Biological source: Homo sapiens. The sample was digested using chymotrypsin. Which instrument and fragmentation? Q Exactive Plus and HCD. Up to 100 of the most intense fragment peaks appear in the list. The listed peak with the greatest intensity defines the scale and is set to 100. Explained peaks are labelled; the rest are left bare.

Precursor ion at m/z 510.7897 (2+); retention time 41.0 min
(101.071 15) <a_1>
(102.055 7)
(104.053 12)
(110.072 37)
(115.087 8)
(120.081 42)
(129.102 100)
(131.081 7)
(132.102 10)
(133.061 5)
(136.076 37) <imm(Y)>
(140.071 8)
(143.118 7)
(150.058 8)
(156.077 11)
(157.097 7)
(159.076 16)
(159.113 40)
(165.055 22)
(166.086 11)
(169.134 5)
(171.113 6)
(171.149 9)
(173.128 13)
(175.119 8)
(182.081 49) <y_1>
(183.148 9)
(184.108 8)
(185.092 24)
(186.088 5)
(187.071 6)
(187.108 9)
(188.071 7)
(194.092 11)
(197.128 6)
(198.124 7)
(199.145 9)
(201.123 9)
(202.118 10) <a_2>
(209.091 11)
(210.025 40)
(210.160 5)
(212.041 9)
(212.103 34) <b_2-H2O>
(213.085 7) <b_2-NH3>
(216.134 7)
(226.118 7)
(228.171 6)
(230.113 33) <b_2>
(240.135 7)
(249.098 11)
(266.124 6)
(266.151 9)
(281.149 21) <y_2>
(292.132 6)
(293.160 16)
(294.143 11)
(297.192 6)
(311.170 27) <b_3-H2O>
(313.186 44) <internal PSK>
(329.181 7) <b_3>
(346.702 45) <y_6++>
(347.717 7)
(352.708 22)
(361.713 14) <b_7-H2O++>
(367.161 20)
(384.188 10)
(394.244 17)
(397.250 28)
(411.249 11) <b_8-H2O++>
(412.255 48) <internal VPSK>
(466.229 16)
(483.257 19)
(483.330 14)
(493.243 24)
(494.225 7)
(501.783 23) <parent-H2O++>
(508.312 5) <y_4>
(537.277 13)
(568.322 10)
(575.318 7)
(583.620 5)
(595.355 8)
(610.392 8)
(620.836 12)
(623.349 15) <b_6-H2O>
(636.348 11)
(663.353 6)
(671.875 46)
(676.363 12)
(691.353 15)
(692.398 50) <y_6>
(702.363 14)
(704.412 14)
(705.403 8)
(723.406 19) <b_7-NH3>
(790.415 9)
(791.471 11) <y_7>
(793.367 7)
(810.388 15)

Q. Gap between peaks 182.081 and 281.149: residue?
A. Delta = 99.068; match: valine (V) (residue mass 99.068).

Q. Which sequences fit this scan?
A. QTVPSKVVY (confidence 99%)